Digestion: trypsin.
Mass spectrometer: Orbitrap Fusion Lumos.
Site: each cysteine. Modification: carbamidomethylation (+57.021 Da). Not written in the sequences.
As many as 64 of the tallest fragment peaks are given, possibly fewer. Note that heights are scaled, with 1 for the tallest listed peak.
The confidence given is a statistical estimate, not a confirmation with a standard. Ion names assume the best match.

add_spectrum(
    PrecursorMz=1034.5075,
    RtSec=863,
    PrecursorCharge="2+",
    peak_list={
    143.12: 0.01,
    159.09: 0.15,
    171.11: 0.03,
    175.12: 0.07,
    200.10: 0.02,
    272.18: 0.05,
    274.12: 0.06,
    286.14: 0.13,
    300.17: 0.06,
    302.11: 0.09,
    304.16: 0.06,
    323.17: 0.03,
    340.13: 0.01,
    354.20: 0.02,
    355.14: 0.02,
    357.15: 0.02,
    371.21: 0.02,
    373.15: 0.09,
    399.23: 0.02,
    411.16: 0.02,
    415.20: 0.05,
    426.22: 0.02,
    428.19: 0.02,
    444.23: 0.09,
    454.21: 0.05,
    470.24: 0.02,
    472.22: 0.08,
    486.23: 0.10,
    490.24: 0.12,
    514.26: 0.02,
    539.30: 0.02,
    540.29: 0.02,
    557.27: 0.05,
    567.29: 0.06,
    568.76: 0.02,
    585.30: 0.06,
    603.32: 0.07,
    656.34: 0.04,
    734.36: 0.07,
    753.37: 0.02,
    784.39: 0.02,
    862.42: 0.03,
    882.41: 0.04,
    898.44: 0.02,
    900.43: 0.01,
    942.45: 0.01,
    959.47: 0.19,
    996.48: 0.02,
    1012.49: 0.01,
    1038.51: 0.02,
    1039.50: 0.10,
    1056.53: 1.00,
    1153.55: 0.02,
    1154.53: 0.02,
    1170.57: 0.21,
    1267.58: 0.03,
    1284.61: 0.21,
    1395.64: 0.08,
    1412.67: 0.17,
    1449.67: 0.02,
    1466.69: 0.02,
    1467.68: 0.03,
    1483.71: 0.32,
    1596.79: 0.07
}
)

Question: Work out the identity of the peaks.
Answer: [(175.12, "y1 +R"), (304.16, "y2 +E"), (490.24, "y3 +W"), (603.32, "y4 +L"), (734.36, "y5 +M"), (862.42, "y6 +Q"), (959.47, "y7 +P"), (1056.53, "y8 +P"), (1170.57, "y9 +N"), (1284.61, "y10 +N"), (1412.67, "y11 +Q"), (1483.71, "y12 +A"), (1596.79, "y13 +L"), (171.11, "b2 +VA"), (286.14, "b3 +D"), (472.22, "b4 +W"), (585.30, "b5 +L"), (656.34, "b6 +A"), (784.39, "b7 +Q"), (898.44, "b8 +N"), (1012.49, "b9 +N"), (942.45, "y7-NH3"), (1038.51, "y8-H2O"), (1039.50, "y8-NH3"), (1153.55, "y9-NH3"), (1267.58, "y10-NH3"), (1395.64, "y11-NH3"), (1466.69, "y12-NH3"), (454.21, "b4-H2O"), (567.29, "b5-H2O"), (143.12, "a2"), (444.23, "a4"), (200.10, "internal AQ"), (272.18, "internal WL-CO"), (274.12, "internal DW-CO"), (300.17, "internal WL"), (302.11, "internal DW"), (323.17, "internal PPQ"), (357.15, "internal QNN"), (371.21, "internal WLA"), (373.15, "internal ADW"), (415.20, "internal DWL"), (428.19, "internal AQNN"), (470.24, "internal PQML"), (486.23, "internal ADWL"), (753.37, "internal PPQMLW"), (159.09, "imm(W)")]

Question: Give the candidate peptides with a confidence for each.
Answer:
1) VADWLAQNNPPQMLWER [99%]

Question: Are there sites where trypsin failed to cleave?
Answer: The peptide contains none.